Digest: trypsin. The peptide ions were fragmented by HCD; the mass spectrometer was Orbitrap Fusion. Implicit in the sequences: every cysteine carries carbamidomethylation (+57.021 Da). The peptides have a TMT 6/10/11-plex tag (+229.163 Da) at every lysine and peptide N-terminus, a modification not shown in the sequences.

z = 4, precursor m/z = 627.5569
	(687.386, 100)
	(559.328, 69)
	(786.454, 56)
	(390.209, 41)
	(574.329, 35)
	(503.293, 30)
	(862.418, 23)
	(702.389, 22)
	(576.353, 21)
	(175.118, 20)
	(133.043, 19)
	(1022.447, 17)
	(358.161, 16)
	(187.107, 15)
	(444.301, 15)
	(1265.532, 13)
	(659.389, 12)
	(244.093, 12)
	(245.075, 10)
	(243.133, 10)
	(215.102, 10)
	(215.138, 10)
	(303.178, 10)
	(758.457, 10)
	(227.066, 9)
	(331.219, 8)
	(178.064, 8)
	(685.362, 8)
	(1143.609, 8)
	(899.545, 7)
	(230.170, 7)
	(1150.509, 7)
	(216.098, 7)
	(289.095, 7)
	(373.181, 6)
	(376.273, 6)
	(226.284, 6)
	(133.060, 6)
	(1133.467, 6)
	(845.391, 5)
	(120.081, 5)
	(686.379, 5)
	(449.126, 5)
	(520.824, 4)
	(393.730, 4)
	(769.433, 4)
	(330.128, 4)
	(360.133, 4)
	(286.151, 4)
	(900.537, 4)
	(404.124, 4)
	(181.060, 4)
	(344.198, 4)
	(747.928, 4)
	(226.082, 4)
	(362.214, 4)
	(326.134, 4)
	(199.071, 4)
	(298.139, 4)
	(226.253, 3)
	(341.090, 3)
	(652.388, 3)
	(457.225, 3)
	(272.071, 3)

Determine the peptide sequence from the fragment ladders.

The neutral mass calculated from the precursor m/z 627.5569 and charge 4+ is 2506.198 Da.

Take water plus a proton (19.018) as the start and read the y series from the C-terminus:
y1 175.118: +156.100 = R
y2 303.178: +128.060 = Q
y3 390.209: +87.031 = S
y4 503.293: +113.084 = L/I
y5 574.329: +71.036 = A
y6 702.389: +128.060 = Q
y7 862.418: +160.029 = C(+57.02)
y8 1022.447: +160.029 = C(+57.02)
y9 1150.509: +128.062 = Q
y10 1265.532: +115.023 = D
Subtract the last y ion from the whole peptide (MH+): 1241.67 = residues not identified by this step

Reading from the N-terminal end, the b series starts at a proton (1.007):
b1 331.219: +330.212 = T with the terminal +229.16
b2 444.301: +113.082 = L/I
b3 559.328: +115.027 = D
b4 687.386: +128.058 = Q
b5 786.454: +99.068 = V
b6 899.545: +113.091 = L/I
b8 1143.609: +244.064 = possibly D + E (order not shown)

b 1143.609 plus y 1265.532 differs from the neutral mass plus two protons by 99.07 = V

So far the sequence reads TLDQVL<gap 244.064>VDQCCQALSQR, with masses in place of the unread parts. Any L could be I.

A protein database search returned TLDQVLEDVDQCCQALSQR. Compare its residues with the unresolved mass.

Gap 244.064 -> ED (244.070)
Total: 2506.199 Da calculated, 2506.198 Da from the precursor.

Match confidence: 0.99
Explained peaks: immonium C(cam) = 133.043, y1 = 175.118, internal-DV-CO = 187.107, internal-DV = 215.102, internal-LE-CO = 215.138, internal-SQ = 216.098, internal-ED-H2O = 227.066, tag ion = 230.170, internal-LE = 243.133, internal-DQ = 244.093, internal-ED = 245.075, y2-NH3 = 286.151, internal-QC = 289.095, y2 = 303.178, internal-DVD = 330.128, b1 = 331.219, internal-LED = 358.161, internal-CQA = 360.133, y3-NH3 = 373.181, y3 = 390.209, internal-DQC = 404.124, b2 = 444.301, internal-QCC = 449.126, internal-VLED = 457.225, y4 = 503.293, b3 = 559.328, y5 = 574.329, a4 = 659.389, y6-NH3 = 685.362, b4 = 687.386, y6 = 702.389, a5 = 758.457, b5-NH3 = 769.433, b5 = 786.454, y7-NH3 = 845.391, y7 = 862.418, b6 = 899.545, y8 = 1022.447, b8 = 1143.609, y9 = 1150.509, y10 = 1265.532